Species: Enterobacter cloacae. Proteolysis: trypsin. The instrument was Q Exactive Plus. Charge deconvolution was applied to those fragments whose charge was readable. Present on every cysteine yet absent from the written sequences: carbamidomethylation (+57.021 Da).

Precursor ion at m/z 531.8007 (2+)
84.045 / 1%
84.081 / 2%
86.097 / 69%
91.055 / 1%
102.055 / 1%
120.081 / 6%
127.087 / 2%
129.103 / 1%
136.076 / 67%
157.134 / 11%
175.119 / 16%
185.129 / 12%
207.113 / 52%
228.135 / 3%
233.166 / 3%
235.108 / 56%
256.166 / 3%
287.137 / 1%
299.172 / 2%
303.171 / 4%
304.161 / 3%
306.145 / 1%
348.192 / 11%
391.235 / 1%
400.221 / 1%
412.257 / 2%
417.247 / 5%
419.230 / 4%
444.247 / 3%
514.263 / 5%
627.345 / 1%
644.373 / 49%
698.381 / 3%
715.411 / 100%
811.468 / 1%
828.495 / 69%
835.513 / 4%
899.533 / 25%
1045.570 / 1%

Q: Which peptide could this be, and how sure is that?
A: YAIALNLER
Estimated confidence: 99%

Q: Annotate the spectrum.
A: [(715.411, "y(6)"), (86.097, "imm L/I"), (828.495, "y(7)"), (136.076, "imm Y"), (235.108, "b(2)"), (207.113, "a(2)"), (644.373, "y(5)"), (899.533, "y(8)"), (175.119, "y(1)"), (185.129, "AI internal"), (157.134, "AI-CO internal"), (348.192, "b(3)"), (417.247, "y(3)"), (514.263, "y(4)-NH3"), (419.230, "b(4)"), (304.161, "y(2)"), (698.381, "y(6)-NH3"), (228.135, "LN internal"), (256.166, "AIA internal"), (299.172, "ALN internal"), (412.257, "IALN internal"), (102.055, "imm E"), (287.137, "y(2)-NH3"), (391.235, "a(4)"), (84.045, "imm E-H2O"), (811.468, "y(7)-NH3"), (400.221, "y(3)-NH3"), (627.345, "y(5)-NH3")]

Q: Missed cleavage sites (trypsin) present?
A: None were missed.

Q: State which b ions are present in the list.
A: b2, b3 and b4.